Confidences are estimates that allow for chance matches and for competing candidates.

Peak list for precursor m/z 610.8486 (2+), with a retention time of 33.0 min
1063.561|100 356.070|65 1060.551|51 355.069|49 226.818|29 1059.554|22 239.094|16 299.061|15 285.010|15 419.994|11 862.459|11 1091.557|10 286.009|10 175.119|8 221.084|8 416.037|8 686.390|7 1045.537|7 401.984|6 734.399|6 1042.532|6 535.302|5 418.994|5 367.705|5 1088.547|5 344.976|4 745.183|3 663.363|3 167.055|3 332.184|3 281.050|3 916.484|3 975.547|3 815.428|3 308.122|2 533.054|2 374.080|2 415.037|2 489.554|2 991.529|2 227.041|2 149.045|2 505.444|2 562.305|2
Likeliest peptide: [+304.2071]-TEQAQLAR
Certainty: 90%
Other possibilities: -
Chemical formula: C45[13C]7H90N14[15N]2O17; Theoretical neutral mass: 1219.6845 Da; Share of listed intensity explained: 9%; Cleavages seen: 7 of 7; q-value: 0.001
Marked peaks:
1063.561|100(?) 356.070|65(?) 1060.551|51(?) 355.069|49(?) 226.818|29(?) 1059.554|22(?) 239.094|16(?) 299.061|15(?) 285.010|15(?) 419.994|11(?) 862.459|11(b5) 1091.557|10(?) 286.009|10(?) 175.119|8(y1) 221.084|8(?) 416.037|8(?) 686.390|7(y6) 1045.537|7(?) 401.984|6(?) 734.399|6(b4) 1042.532|6(?) 535.302|5(b2) 418.994|5(?) 367.705|5(?) 1088.547|5(?) 344.976|4(?) 745.183|3(?) 663.363|3(b3) 167.055|3(?) 332.184|3(?) 281.050|3(?) 916.484|3(?) 975.547|3(b6) 815.428|3(y7) 308.122|2(?) 533.054|2(?) 374.080|2(?) 415.037|2(?) 489.554|2(?) 991.529|2(?) 227.041|2(?) 149.045|2(?) 505.444|2(?) 562.305|2(?)

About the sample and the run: enzyme=trypsin. The spectra were recorded on Orbitrap Fusion Lumos.